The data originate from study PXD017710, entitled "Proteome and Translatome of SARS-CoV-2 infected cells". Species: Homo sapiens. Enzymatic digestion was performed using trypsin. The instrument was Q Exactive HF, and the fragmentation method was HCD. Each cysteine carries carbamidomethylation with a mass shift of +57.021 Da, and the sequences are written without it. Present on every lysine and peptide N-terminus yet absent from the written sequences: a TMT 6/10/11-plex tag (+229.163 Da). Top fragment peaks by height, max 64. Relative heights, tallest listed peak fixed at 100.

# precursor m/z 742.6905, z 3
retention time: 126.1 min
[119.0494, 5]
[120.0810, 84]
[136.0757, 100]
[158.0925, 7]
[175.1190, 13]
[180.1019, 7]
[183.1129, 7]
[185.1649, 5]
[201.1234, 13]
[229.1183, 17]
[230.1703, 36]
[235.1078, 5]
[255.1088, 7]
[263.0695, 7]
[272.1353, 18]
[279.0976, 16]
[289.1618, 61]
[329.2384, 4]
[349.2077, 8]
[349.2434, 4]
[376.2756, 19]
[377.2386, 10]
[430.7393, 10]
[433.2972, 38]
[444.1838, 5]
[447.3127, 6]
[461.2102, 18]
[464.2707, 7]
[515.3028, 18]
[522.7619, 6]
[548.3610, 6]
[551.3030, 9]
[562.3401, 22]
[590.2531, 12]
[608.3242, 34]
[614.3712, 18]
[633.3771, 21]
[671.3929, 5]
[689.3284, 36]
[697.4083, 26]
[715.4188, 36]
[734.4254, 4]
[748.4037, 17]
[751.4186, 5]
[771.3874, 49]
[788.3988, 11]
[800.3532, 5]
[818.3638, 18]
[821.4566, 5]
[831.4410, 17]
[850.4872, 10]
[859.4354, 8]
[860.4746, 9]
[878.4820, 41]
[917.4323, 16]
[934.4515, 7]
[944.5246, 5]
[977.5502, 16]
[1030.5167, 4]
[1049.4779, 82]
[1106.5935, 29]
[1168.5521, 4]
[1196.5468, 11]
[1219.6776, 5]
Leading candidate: FSSGYYDFLVEVEGDNR
Posterior probability: 0.99
Elemental formula: C98[13C]4H145N22[15N]O33 | Monoisotopic mass: 2225.0480 Da | Precursor mass error: +0.8 ppm | Bonds covered: 15 of 16 | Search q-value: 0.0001 | From protein: Dolichyl-diphosphooligosaccharide--protein glycosyltransferase subunit 2 (RPN2, P04844) | Residues: 341-357 | Taxon: Homo sapiens | Order not shown by the fragments: G14-D15
Peak assignments: 175.12 [y1]; 289.16 [y2]; 461.21 [y4]; 590.25 [y5]; 689.33 [y6]; 818.36 [y7]; 917.43 [y8]; 1030.52 [y9]; 377.24 [b1]; 464.27 [b2]; 551.30 [b3]; 608.32 [b4]; 771.39 [b5]; 934.45 [b6]; 1049.48 [b7]; 1196.55 [b8]; 158.09 [y1-NH3]; 272.14 [y2-NH3]; 444.18 [y4-NH3]; 800.35 [y7-H2O]; 349.24 [a1]; 1168.55 [a8]; 201.12 [int(VE-CO)]; 229.12 [int(VE)]; 279.10 [int(YD)]; 120.08 [imm F]; 136.08 [imm Y]; 230.17 [tag ion]
Further peaks fit a co-eluting peptide: VGEVTYVELLM(ox)DAEGK [z=3] - 376.28 [y1]; 433.30 [y2]; 515.30 [b3]; 562.34 [y3]; 614.37 [b4]; 633.38 [y4]; 715.42 [b5]; 748.40 [y5]; 878.48 [b6]; 977.55 [b7]; 1106.59 [b8]; 1219.68 [b9]